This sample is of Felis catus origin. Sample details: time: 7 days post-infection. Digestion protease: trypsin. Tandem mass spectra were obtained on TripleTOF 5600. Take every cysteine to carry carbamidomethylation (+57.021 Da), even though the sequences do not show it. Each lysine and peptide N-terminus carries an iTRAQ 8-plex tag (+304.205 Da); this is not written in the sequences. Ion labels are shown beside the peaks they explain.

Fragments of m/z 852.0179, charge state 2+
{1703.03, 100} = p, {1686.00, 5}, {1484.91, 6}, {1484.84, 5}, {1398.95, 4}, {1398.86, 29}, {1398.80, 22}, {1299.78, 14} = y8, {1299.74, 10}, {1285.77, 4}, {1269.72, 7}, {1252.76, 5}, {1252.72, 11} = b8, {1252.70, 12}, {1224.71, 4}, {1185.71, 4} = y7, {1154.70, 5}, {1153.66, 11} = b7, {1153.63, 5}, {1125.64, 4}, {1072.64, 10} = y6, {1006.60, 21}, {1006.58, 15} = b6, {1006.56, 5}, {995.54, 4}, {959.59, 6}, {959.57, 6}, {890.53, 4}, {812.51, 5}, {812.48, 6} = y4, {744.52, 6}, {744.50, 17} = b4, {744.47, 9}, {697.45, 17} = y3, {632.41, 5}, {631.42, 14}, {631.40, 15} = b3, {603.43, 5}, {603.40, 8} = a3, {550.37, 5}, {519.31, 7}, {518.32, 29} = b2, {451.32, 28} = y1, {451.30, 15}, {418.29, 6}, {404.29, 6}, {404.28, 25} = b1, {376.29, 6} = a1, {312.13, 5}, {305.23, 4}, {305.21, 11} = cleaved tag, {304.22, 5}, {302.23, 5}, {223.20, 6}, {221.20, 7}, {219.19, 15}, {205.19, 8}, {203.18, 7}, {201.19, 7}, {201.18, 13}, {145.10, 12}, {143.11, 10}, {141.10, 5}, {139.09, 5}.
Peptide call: VNILFDFVK
How sure: 0.99
Molecular formula: C68[13C]14H131N17[15N]2O19; Theoretical neutral mass: 1702.0279 Da; Precursor error: -3.9 ppm; Matched intensity: 47%; Source protein: Eukaryotic translation initiation factor 5 (EIF5, A0ABI7X9P6); Residues: 239-247; Species: Felis catus; Stretches of unproven order: none